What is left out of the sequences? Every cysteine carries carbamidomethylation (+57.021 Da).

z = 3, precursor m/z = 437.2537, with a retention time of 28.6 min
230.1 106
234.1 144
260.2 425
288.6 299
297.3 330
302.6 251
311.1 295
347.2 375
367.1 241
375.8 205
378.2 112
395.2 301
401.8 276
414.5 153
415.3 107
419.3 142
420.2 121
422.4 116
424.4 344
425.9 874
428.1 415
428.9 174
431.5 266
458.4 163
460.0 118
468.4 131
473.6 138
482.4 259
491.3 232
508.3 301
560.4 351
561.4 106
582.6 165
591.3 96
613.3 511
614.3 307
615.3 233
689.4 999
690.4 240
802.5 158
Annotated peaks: 230.1 [a2] | 234.1 [y2] | 311.1 [b5++] | 347.2 [y3] | 375.8 [b6++] | 378.2 [b3-NH3] | 395.2 [b3] | 401.8 [y7++] | 431.5 [precursor-H2O+++] | 458.4 [y8++] | 482.4 [b8++] | 491.3 [b4-NH3] | 508.3 [b4] | 560.4 [y5] | 561.4 [y5 isotope] | 582.6 [b10++ or y10-H2O++] | 591.3 [y10++] | 689.4 [y6] | 690.4 [y6 isotope] | 802.5 [y7]
Ranked matches:
  KEHIIENVISK, secure
Theoretical neutral mass: 1308.7402 Da
Precursor mass error: -0.7 ppm
Cleavages seen: 7 of 10
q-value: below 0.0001
Source protein: Uncharacterized protein (NWMN_0717, A0A0H3KF48)
Location: 10-20
Protein's organism: Staphylococcus aureus
Measured neutral mass: 1308.739 Da
Stretches of unproven order: E2-H3, N7-V8, S10-K11

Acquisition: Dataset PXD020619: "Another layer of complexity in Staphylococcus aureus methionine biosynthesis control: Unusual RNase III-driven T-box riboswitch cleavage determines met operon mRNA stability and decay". Derived from Staphylococcus aureus subsp. aureus str. Newman. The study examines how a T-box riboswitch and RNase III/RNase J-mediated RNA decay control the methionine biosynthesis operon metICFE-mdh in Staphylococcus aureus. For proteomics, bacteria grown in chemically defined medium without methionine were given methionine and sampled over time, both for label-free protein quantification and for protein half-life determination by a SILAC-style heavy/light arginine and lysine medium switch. Sample conditions: strain: Newman; material: cells; medium: chemically defined medium without methionine; treatment: methionine addition after methionine deprivation; dose: 10 mM methionine; time: 240 min after methionine addition; method: Orbitrap Elite, label-free. Peptides were generated by digestion with trypsin. Note that fragmentation was by CID. MS2 resolution: low (0.5 m/z tolerance).